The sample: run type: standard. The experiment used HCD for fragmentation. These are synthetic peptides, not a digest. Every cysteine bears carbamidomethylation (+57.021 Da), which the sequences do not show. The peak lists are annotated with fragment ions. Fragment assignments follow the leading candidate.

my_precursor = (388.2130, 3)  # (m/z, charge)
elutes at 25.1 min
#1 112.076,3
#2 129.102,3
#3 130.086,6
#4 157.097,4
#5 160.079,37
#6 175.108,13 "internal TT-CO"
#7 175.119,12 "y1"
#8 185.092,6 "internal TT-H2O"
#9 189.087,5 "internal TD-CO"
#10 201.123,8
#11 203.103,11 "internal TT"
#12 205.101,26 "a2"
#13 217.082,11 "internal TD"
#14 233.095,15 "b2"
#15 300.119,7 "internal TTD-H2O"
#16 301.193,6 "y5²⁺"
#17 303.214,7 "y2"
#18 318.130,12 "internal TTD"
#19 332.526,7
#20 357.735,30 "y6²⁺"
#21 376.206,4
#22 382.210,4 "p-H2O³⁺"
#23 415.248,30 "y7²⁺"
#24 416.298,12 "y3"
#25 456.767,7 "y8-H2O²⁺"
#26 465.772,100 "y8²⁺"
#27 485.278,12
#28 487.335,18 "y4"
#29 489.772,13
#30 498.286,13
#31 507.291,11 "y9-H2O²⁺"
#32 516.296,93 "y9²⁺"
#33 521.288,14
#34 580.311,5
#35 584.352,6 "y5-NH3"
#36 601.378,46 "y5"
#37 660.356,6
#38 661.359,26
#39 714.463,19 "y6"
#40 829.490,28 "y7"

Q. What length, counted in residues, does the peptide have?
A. A total of 10 residues.

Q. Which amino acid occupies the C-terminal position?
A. Arginine, R.

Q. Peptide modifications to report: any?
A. No reportable modification.

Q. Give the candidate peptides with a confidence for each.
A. MTTDINALKR (high, 99%)